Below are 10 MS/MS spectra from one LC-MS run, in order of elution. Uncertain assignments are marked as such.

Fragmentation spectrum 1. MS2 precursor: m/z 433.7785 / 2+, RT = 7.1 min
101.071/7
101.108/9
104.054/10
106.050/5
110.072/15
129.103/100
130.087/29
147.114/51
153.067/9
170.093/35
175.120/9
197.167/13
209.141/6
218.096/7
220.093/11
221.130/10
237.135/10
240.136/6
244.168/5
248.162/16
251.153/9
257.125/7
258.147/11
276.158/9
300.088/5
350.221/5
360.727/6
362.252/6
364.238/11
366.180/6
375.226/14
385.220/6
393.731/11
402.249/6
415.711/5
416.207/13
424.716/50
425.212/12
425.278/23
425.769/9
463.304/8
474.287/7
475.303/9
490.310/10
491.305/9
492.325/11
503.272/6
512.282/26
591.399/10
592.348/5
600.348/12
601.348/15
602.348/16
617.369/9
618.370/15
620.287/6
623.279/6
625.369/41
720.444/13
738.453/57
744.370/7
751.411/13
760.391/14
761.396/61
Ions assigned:
y1 147.11
y2 276.16
y3 375.23
y4 512.28
y5 625.37
y6 738.45
b5 591.40
b6 720.44
b6++ 360.73
y1-H2O 129.10
y1-NH3 130.09
y2-H2O 258.15
b4-NH3 475.30
a1 101.11
internal IHV 350.22
internal LIH 364.24
internal HVE 366.18
internal LIHV 463.30
Imm-H 110.07
Call: KLIHVEK
Estimated confidence: confident
Modifications: none | Precursor neutral mass: 865.542 Da | Residues whose order the peaks leave open: none

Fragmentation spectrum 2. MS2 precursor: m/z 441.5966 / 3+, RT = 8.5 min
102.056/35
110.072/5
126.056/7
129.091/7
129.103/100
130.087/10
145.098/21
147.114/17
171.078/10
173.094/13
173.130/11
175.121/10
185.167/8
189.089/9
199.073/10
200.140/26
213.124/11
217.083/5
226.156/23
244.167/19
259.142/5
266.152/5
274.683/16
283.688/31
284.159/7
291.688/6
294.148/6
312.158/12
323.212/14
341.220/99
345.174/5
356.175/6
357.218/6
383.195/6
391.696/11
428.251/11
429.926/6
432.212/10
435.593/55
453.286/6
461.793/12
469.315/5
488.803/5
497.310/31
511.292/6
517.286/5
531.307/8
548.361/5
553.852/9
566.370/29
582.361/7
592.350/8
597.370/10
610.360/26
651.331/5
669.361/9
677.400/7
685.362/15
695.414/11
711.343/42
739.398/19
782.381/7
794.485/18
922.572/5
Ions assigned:
y1 147.11
y2 244.17
y3 341.22
y4 469.32
y5 566.37
y5++ 283.69
y6 695.41
y7 794.49
y8 922.57
y8++ 461.79
y9++ 497.31
y10++ 553.85
y11++ 597.37
b2 217.08
y1-H2O 129.10
y1-NH3 130.09
y2-H2O 226.16
y3-H2O 323.21
y6-H2O 677.40
b2-H2O 199.07
b3-H2O 312.16
b4-H2O 383.20
b5-H2O 511.29
b6-H2O 610.36
b7-H2O 739.40
b10-H2O++ 531.31
a1 102.06
a2 189.09
precursor-H2O+++ 435.59
internal AK 200.14
internal KVE 357.22
internal AKVE 428.25
Call: ESIAKVEPKPPK
Estimated confidence: confident
Modifications: none | Precursor neutral mass: 1321.768 Da | Residues whose order the peaks leave open: none

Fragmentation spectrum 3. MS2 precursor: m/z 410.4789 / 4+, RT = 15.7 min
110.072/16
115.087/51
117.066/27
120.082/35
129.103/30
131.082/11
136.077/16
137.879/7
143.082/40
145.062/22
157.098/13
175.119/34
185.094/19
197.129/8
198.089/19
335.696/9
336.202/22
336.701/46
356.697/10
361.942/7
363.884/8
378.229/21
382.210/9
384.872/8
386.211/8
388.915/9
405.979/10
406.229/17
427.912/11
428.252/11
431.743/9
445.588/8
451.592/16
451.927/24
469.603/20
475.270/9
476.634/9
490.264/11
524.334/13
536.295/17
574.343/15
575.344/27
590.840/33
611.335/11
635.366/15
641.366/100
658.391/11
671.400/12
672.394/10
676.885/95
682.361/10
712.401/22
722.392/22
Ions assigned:
y1 175.12
y4 524.33
y5 671.40
y5++ 336.20
y10++ 590.84
y11++ 641.37
y11+++ 427.91
y12++ 676.89
y12+++ 451.59
y13++ 712.40
y13+++ 475.27
b2 145.06
b3-H2O 198.09
a2 117.07
precursor-H2O++++ 405.98
internal AA-CO 115.09
internal AA 143.08
Imm-H 110.07
Imm-F 120.08
precursor-H2O++++ isotope 406.23
y12+++ isotope 451.93
Call: GSAAATARPGQFLHVR
Estimated confidence: confident
Modifications: none | Precursor neutral mass: 1637.886 Da | Residues whose order the peaks leave open: G1-S2, A7-Q11, L13-V15

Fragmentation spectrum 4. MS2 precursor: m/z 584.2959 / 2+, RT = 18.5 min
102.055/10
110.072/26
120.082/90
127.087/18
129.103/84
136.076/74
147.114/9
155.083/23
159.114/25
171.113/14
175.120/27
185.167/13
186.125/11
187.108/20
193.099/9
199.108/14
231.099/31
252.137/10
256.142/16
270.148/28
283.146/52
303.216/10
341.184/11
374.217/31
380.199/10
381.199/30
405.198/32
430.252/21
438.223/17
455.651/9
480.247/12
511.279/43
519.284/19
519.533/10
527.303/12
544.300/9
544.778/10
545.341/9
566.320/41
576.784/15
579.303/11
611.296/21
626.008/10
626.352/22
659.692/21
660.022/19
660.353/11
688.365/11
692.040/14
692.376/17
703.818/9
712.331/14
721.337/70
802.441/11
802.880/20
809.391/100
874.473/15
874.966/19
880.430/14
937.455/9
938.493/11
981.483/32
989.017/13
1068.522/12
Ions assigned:
y1 147.11
y4 480.25
y5 611.30
y6 712.33
y7 809.39
y7++ 405.20
y8 880.43
y9 981.48
y10 1068.52
b2 187.11
y1-H2O 129.10
b3-H2O 270.15
b4-H2O 341.18
a2 159.11
Imm-E 102.06
Imm-F 120.08
Call: VSTAPTMFGEK
Estimated confidence: confident
Modifications: none | Precursor neutral mass: 1166.577 Da | Residues whose order the peaks leave open: F8-E10

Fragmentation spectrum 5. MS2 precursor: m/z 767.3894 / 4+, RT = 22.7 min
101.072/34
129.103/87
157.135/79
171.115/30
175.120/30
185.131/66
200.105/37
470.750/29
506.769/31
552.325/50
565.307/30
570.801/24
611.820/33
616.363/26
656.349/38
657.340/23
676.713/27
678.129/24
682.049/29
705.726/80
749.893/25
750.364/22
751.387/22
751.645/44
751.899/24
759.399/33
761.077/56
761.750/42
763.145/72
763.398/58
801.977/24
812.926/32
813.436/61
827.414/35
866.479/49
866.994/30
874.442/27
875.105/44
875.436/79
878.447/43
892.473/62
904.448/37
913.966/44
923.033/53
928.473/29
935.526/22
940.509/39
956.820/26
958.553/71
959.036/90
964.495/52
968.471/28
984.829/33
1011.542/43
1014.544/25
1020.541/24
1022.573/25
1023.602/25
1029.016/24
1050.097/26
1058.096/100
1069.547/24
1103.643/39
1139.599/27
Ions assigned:
y8++ 506.77
y15++ 878.45
y16++ 913.97
y17++ 964.50
b3 200.11
b8 827.41
b9 940.51
b9++ 470.75
b10 1011.54
b11 1139.60
b13++ 656.35
y1-H2O 129.10
b12-H2O++ 611.82
a2 101.07
precursor-NH3++++ 763.15
precursor-NH3++++ isotope 763.40
Call: AGADQERVLAQTASEAKQAEFTKDM(ox)NLK
Estimated confidence: probable
Modifications: oxidation on M25 | Precursor neutral mass: 3065.528 Da | Residues whose order the peaks leave open: A1-A3, D4-V8, S14-E20, F21-K28

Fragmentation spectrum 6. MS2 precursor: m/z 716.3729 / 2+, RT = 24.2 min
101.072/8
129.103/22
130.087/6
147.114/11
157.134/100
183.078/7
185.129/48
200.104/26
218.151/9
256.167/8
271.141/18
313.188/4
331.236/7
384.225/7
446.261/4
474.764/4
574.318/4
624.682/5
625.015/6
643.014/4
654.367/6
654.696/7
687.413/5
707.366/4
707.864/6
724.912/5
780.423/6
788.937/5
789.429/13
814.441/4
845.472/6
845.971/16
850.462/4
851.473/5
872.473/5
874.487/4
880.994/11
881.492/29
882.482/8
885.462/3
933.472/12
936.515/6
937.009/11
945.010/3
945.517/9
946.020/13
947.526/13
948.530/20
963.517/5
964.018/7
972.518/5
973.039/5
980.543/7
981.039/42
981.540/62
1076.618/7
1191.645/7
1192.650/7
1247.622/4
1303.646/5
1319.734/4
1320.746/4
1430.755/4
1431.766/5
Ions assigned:
y9 933.47
y12 1247.62
b2 185.13
a2 157.13
precursor-H2O++ 707.37
precursor-NH3++ 707.86
Call: ALNSLGGTVDIDTR
Estimated confidence: possible
Precursor neutral mass: 1430.731 Da
Probable co-eluting peptide: AIAQAIEQKDKPYLQDLAK, charge 3, m/z 715.07; its peaks: y1 147.11, y2 218.15, b3 256.17, y3 331.24, b4 384.23, y4 446.26, y5 574.32, y7 850.46, y8 947.53

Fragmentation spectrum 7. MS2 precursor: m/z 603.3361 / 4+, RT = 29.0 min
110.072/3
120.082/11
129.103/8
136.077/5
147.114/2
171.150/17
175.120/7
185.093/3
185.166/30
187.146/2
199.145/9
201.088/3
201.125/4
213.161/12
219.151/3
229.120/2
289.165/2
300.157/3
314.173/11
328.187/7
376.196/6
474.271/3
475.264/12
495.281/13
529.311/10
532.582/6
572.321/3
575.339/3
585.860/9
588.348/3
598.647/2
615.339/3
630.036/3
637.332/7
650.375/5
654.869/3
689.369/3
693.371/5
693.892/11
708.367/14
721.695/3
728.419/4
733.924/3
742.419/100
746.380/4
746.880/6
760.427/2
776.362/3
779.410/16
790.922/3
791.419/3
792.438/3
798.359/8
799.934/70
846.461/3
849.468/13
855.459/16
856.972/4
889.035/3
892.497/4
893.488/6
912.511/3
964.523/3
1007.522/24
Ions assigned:
y1 175.12
y3 289.17
y4 376.20
y5 475.26
y6 588.35
b2 229.12
b3 300.16
b16++ 855.46
b16-H2O++ 846.46
a2 201.13
Call: EVALATSKRPELVEADIIVSGGR
Estimated confidence: probable
Modifications: none | Precursor neutral mass: 2409.315 Da | Residues whose order the peaks leave open: E1-V2, L4-D16
Probable co-eluting peptide: VVDLAAYVAER, charge 2, m/z 603.34; its peaks: b2 199.15, b3 314.17, y4 474.27, y5 637.33, y6 708.37, y7 779.41, y8 892.50, y9 1007.52

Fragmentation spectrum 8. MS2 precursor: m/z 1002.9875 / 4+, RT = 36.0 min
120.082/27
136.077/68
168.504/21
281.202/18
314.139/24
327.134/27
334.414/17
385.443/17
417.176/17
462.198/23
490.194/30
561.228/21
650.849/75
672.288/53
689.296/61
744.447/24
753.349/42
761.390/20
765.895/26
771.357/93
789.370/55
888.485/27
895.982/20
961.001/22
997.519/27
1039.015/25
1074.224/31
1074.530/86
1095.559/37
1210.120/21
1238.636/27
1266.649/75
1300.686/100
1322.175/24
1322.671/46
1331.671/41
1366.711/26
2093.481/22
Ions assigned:
y6 744.45
y8 888.49
y12 1300.69
y12++ 650.85
y14++ 765.90
y16++ 895.98
y20++ 1095.56
y24++ 1266.65
b8 789.37
y25-NH3++ 1322.18
b3-H2O 314.14
b7-H2O 672.29
b8-H2O 771.36
internal PDGGY 490.19
internal PDGGYA 561.23
Imm-F 120.08
Imm-Y 136.08
y25-NH3++ isotope 1322.67
Call: TTEEGTAVPDGGYAQGGDINGVELFTEPDSLGSPVWSKK
Estimated confidence: possible
Precursor neutral mass: 4007.921 Da

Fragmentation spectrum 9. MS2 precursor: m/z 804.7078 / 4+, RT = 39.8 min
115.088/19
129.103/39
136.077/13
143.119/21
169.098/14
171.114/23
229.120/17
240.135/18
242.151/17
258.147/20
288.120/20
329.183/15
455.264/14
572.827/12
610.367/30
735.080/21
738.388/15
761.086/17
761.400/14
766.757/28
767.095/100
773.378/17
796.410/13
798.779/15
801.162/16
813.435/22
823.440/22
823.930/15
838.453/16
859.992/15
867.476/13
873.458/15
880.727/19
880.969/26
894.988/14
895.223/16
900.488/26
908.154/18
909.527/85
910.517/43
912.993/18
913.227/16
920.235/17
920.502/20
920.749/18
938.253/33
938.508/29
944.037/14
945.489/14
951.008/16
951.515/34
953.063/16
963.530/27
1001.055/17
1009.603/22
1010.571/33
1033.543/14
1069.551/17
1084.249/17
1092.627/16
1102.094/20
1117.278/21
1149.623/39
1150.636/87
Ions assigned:
y6 610.37
y9 909.53
y9++ 455.26
y10 1010.57
y17++ 859.99
b3 258.15
b4 329.18
y19-NH3++ 944.04
b2-H2O 169.10
b3-H2O 240.14
Call: VSAALTEAVDEIIGKPAAKDLLTPTTPPAGIR
Estimated confidence: possible
Precursor neutral mass: 3214.802 Da

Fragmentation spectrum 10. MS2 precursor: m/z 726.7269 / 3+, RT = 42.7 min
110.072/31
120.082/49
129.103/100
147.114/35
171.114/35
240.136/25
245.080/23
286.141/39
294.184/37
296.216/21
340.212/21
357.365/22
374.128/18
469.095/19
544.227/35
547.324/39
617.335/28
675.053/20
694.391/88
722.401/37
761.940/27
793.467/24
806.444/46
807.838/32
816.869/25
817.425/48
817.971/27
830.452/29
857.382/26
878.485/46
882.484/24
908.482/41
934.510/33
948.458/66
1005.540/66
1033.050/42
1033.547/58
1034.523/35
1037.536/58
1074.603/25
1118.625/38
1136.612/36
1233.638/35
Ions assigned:
y1 147.11
y2 294.18
y7 806.44
y8 934.51
y9 1005.54
y10 1118.63
y14++ 817.97
y15++ 882.48
y18++ 1033.05
b2 171.11
b3 286.14
b5 544.23
y1-H2O 129.10
Imm-F 120.08
y18++ isotope 1033.55
Call: LGDEELFQKLAQGNIDLFK
Estimated confidence: confident
Modifications: none | Precursor neutral mass: 2177.159 Da | Residues whose order the peaks leave open: L6-K9, G13-L17

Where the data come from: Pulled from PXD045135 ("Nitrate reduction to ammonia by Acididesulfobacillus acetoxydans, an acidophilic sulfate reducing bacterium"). The sample is from Acididesulfobacillus acetoxydans. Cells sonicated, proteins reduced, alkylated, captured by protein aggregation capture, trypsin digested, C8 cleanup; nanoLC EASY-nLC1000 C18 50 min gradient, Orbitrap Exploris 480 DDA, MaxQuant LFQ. Recorded for this sample: strain: DSM 29876; material: cells; medium: anoxic basal medium with glycerol and yeast extract; time: mid-exponential phase; treatment: sulfate as electron acceptor (20 mM sulfate). Digestion: trypsin. Recorded with HCD fragmentation (instrument: Orbitrap Exploris 480).